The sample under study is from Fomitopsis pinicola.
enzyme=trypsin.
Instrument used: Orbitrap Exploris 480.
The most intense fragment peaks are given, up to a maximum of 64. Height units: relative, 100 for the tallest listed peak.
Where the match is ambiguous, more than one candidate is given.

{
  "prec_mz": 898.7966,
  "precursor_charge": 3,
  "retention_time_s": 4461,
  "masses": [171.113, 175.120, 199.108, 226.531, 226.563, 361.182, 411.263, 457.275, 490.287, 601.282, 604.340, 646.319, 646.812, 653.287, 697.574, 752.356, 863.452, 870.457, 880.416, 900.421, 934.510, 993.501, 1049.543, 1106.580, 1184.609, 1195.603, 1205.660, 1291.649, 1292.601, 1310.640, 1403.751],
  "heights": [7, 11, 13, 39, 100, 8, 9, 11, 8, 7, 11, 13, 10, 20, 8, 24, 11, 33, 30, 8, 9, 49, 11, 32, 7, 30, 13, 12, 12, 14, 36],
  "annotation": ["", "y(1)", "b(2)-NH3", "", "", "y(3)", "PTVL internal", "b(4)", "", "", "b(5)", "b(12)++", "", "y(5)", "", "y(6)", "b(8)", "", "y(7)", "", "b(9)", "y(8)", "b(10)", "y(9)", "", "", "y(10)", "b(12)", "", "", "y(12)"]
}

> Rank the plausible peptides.
1. KSQIFSTAADNQPTVLIQVYEGER	confident

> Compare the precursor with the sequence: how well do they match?
The calculated m/z is 898.7960, so the error is +0.7 ppm.

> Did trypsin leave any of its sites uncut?
Total missed: 1 (after K1).

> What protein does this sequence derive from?
non-chaperonin molecular chaperone ATPase (DAEQUDRAFT_729877, A0A165NBA2, Daedalea quercina), residues 464 to 487 (other genes whose proteins hold it: 1).

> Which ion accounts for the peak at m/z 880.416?
The ion y(7) accounts for m/z 880.416: the last 7 residues (QVYEGER), charge 1+.